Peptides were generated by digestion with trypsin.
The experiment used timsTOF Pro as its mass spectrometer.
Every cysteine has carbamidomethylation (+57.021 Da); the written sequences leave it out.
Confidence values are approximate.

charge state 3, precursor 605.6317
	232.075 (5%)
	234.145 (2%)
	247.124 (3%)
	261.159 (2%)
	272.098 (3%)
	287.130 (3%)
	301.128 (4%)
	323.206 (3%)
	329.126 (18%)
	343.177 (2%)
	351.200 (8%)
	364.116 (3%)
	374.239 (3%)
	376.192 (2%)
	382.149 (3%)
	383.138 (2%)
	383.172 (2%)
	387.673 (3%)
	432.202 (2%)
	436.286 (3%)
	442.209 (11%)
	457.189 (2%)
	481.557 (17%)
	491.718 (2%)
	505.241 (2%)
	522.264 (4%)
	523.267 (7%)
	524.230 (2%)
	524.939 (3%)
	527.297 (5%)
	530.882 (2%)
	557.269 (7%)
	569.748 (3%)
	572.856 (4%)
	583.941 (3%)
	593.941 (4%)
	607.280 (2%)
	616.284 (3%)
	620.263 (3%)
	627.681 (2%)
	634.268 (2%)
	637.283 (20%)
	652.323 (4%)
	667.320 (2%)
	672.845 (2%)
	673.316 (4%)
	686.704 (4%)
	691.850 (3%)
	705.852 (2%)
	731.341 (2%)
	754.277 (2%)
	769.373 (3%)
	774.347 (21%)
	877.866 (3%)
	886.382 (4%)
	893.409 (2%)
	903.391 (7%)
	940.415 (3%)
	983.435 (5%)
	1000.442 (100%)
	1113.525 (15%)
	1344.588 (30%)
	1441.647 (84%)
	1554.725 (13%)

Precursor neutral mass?
1813.873 Da, i.e. (m/z − 1.00728) × 3.

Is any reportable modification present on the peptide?
No modifications to list.

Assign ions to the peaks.
y8 1000.442, y12 1441.647, y11 1344.588, y6 774.347, y5 637.283, internal-PAC 329.126, y9 1113.525, y13 1554.725, internal-IPAC 442.209, y7 903.391, y9++ 557.269, internal-AC 232.075, y4 522.264, b3 374.239, y5-NH3 620.263, y6++ 387.673, y2-NH3 287.130, b2 261.159, y8-H2O++ 491.718, y4-NH3 505.241

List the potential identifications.
1) FIIPACLPEHDFAER [99%]

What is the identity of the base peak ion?
The peak at m/z 1000.442 is assigned to y8, which represents the last 8 residues (PEHDFAER), charge 1+.

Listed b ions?
b2 and b3.

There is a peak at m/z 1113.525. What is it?
That peak, m/z 1113.525, is y9: the last 9 residues (LPEHDFAER), charge 1+.

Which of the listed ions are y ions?
y4, y5, y6, y7, y8, y9, y11, y12 and y13.